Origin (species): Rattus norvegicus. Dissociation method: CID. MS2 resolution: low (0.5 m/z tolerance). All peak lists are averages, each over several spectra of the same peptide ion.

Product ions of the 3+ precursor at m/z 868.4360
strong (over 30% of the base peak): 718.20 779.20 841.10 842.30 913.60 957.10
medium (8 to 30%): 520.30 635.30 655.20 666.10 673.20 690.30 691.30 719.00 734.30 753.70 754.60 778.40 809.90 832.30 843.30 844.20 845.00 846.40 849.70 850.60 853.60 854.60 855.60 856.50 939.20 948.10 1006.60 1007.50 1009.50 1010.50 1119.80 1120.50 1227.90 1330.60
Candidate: SSTSQTVSTPAPEPIIESTETIEAK
Estimated probability: 0.90
Close rivals: none
PTMs: none; Formula: C110H183N27O45; From protein: Nucleoprotein TPR (Tpr, F1MA98); Position in protein: 645-669; Residues whose order the peaks leave open: S1-T6, T9-A11, P12-E13, P14-I15, I16-T19, E20-K25
Peak labels: 666.10 [y12++], 673.20 [b7-H2O or y6-NH3], 690.30 [y6], 691.30 [b7], 778.40 [b8], 779.20 [y14++], 913.60 [y17++], 957.10 [y18++], 1006.60 [y19++], 1120.50 [y10], 1330.60 [y12]